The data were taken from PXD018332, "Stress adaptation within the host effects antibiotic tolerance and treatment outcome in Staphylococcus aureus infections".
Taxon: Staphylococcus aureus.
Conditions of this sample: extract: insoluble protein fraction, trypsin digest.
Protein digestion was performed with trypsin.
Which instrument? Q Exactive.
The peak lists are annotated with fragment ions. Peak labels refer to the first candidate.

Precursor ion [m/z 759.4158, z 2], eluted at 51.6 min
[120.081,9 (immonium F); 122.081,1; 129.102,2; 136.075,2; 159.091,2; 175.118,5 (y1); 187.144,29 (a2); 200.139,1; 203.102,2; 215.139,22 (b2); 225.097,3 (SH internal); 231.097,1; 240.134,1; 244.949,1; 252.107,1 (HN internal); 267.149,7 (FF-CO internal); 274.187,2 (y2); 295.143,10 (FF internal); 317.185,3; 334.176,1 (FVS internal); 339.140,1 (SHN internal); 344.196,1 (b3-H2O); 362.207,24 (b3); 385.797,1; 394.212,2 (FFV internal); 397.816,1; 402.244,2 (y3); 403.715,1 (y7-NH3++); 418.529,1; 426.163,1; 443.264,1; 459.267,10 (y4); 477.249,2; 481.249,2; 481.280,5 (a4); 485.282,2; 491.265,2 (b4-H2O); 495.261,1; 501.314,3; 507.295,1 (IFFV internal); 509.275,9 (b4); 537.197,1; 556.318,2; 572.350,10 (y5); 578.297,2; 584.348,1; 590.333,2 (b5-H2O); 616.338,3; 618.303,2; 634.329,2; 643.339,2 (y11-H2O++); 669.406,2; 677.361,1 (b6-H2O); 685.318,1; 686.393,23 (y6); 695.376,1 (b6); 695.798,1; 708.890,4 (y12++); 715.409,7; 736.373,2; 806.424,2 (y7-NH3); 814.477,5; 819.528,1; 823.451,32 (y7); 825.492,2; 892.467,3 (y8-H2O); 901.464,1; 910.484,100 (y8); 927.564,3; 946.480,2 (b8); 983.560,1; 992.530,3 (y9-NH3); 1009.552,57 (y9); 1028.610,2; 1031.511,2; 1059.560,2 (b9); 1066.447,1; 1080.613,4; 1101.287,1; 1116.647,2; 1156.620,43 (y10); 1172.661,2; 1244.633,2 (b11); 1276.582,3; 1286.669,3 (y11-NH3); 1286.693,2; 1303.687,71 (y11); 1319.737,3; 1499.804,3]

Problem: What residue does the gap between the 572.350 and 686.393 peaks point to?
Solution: Measured gap 114.043 versus residue mass 114.043: a match to asparagine (N).

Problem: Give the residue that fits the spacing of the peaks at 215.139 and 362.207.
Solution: The interval measures 147.068 and matches phenylalanine (F), residue mass 147.068.

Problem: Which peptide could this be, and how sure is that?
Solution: {"TIFFVSHNLGQVR": "99%"}
Likely co-fragmented peptide: YGSGSVFMKPAAPGTGVIAGGPVR (3+, m/z 759.40): 485.282 [y5]; 556.318 [y6]; 669.406 [y7]; 825.492 [y9]; 983.560 [y11]; 1080.613 [y12]; 1319.737 [y15]